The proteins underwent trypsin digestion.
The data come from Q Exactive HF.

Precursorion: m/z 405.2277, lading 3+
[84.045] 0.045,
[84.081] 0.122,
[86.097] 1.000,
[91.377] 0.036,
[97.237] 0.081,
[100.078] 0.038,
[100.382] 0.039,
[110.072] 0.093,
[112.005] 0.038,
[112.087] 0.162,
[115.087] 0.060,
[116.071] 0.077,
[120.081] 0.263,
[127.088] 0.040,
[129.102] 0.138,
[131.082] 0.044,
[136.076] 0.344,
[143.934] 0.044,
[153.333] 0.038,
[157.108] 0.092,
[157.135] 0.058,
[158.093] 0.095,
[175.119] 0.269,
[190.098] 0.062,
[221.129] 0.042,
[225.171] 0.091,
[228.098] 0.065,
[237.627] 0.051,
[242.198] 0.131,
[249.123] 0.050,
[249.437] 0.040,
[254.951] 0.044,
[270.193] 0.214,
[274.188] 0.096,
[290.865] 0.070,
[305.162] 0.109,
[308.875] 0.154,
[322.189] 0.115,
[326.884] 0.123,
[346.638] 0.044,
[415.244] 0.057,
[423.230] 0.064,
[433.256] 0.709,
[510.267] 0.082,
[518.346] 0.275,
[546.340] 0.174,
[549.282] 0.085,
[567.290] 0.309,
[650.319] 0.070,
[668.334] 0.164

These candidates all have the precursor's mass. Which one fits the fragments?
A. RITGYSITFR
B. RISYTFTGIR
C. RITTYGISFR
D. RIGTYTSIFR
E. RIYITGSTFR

Option E: RIYITGSTFR.

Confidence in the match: 99%
Explained peaks:
* 86.097 = L/I immonium
* 112.087 = R-NH3 immonium
* 120.081 = F immonium
* 127.088 = b2-NH3++
* 136.076 = Y immonium
* 157.108 = y1-H2O+
* 158.093 = y1-NH3+
* 175.119 = y1+
* 221.129 = TF-CO internal
* 242.198 = a2+
* 249.123 = TF internal
* 270.193 = b2+
* 305.162 = y2-NH3+
* 322.189 = y2+
* 415.244 = b3-H2O+
* 423.230 = y3+
* 433.256 = b3+
* 510.267 = y4+
* 518.346 = a4+
* 546.340 = b4+
* 549.282 = y5-H2O+
* 567.290 = y5+
* 650.319 = y6-H2O+
* 668.334 = y6+